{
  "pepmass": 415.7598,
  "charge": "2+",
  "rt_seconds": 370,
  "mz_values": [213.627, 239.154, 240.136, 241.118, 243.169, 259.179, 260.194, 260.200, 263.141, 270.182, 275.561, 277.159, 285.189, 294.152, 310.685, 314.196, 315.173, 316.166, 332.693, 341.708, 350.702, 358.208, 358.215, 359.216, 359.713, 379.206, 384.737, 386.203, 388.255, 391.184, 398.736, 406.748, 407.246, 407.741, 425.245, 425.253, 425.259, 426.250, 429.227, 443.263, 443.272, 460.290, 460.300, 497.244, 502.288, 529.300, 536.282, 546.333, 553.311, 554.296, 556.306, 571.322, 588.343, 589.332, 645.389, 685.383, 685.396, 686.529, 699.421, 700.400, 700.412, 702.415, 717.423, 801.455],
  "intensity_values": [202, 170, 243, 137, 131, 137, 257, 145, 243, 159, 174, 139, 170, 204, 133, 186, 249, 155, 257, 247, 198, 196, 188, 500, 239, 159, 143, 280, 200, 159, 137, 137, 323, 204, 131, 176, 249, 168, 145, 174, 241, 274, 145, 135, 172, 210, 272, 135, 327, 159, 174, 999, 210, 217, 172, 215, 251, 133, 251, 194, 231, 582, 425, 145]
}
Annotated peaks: 260.19 is y2+; 388.26 is y3+; 546.33 is y5+; 645.39 is y6+; 702.42 is y7+; 285.19 is b3+; 443.26 is b5+; 571.32 is b6+; 699.42 is b7+; 243.17 is y2-NH3+; 529.30 is y5-NH3+; 314.20 is y6-H2O++; 685.38 is y7-NH3+; 425.25 is b5-H2O+; 553.31 is b6-H2O+; 554.30 is b6-NH3+; 277.16 is b6-H2O++; 406.75 is prec-H2O++; 407.25 is prec-NH3++; 358.21 is internal TQK; 386.20 is internal VGTQ
Candidates, best first: {"KGVGTQKI": "fairly high, 95%"}
Modifications: none
Mass error: +3.5 ppm
From protein: Protein DDI1 homolog 2 (Ddi2, A2ADY9)
Location: 283-290
Organism: Mus musculus
Measured neutral mass: 829.505 Da
Residues whose order the peaks leave open: G4-T5

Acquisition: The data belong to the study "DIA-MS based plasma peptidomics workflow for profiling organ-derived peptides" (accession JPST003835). Source organism: Mus musculus. Sample conditions: material: plasma; extract: endogenous peptide extract. A protease was not used on the sample before the peptides were measured. Spectra were acquired on timsTOF HT.